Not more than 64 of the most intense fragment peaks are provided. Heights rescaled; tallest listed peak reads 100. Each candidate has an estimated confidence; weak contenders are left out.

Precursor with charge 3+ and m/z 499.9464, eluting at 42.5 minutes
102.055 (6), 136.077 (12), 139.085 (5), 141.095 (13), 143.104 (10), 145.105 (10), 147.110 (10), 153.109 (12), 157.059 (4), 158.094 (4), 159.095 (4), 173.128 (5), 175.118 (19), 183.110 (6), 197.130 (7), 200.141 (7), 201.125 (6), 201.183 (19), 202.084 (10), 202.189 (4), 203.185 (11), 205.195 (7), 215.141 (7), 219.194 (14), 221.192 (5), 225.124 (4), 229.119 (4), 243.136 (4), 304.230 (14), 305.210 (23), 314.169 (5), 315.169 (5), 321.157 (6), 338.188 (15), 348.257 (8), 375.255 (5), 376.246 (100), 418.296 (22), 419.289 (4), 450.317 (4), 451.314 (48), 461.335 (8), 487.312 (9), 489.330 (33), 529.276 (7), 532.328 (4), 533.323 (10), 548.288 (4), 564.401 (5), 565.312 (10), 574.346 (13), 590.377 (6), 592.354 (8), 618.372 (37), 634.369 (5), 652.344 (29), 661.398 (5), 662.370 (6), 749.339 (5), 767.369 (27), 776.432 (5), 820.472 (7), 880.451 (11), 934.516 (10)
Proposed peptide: [iTRAQ8plex]-ALELDSNLYR
Estimated probability: 99%
Alternatives: nothing close
Molecular formula: C59[13C]7H108N17[15N]O21
Monoisotopic mass: 1496.8142 Da
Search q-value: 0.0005
Protein match: Myosin-9 (MYH9, P35579)
Protein positions: 746-755
Taxon: Homo sapiens
Observed mass: 1496.817 Da
Fragment assignments:
175.118: y1
338.188: y2
565.312: y4
652.344: y5
767.369: y6
880.451: y7
376.246: b1
489.330: b2
618.372: b3
158.094: y1-NH3
321.157: y2-NH3
548.288: y4-NH3
348.257: a1
461.335: a2
590.377: a3
201.125: int(LD-CO)
202.084: int(SN)
215.141: int(LE-CO)
225.124: int(LE-H2O)
229.119: int(LD)
243.136: int(LE)
102.055: immonium E
136.077: immonium Y
305.210: whole tag

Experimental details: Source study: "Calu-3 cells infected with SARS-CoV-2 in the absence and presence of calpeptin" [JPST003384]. The sample is from Homo sapiens. Proteins were cut into peptides with trypsin. Analysis was carried out on TripleTOF 5600.